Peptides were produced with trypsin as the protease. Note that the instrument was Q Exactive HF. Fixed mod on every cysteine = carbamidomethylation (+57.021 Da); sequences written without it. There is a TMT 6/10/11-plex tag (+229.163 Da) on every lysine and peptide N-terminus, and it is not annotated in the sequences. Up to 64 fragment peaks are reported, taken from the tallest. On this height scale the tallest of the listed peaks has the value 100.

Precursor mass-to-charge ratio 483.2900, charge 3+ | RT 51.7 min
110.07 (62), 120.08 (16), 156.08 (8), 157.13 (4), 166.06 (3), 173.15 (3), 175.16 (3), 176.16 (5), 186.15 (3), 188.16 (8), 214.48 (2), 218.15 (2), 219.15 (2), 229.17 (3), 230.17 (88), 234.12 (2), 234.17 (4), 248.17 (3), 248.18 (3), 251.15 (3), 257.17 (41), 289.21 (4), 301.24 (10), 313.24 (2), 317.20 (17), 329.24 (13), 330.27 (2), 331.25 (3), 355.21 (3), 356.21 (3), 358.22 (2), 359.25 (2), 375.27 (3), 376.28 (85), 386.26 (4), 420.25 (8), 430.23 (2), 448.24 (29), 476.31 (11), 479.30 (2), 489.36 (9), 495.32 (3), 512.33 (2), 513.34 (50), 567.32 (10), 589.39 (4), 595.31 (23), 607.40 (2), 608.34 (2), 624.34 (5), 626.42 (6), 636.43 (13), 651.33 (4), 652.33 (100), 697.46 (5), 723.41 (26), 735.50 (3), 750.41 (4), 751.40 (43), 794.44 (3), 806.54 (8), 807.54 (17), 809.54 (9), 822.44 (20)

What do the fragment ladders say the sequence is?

The precursor at m/z 483.2900, charge 3+, has a neutral mass of 1446.848 Da.

Reading the y ions from the C-terminus, with water plus a proton (19.018) as the start:
y1 376.28: +357.26 = K(+229.16)
y2 513.34: +137.06 = H
y3 626.42: +113.08 = L/I
y4 697.46: +71.04 = A
From: last y ion; to: whole peptide (MH+); difference: 750.40 = a gap (residues unknown)

Stepping through the b ions from the N-terminus, beginning from a proton (1.007):
b1 317.20: +316.19 = S with the terminal +229.16
b2 448.24: +131.04 = M
b3 595.31: +147.07 = F
b4 652.33: +57.02 = G
b5 751.40: +99.07 = V
b6 822.44: +71.04 = A
The whole peptide (MH+ - H2O) lies 607.40 above the last b ion, matching a gap (residues unknown)

SMFGVAIHK is the matched peptide, and its calculated mass is 1446.842 Da. The ladders do not distinguish L from I.

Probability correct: 99%
Fragment annotation: 376.28 is y1; 513.34 is y2; 257.17 is y2^2; 626.42 is y3; 697.46 is y4; 317.20 is b1; 448.24 is b2; 595.31 is b3; 652.33 is b4; 751.40 is b5; 822.44 is b6; 359.25 is y1-NH3; 495.32 is y2-H2O; 430.23 is b2-H2O; 289.21 is a1; 420.25 is a2; 567.32 is a3; 624.34 is a4; 723.41 is a5; 794.44 is a6; 251.15 is int IH; 110.07 is immonium H; 120.08 is immonium F; 230.17 is cleaved tag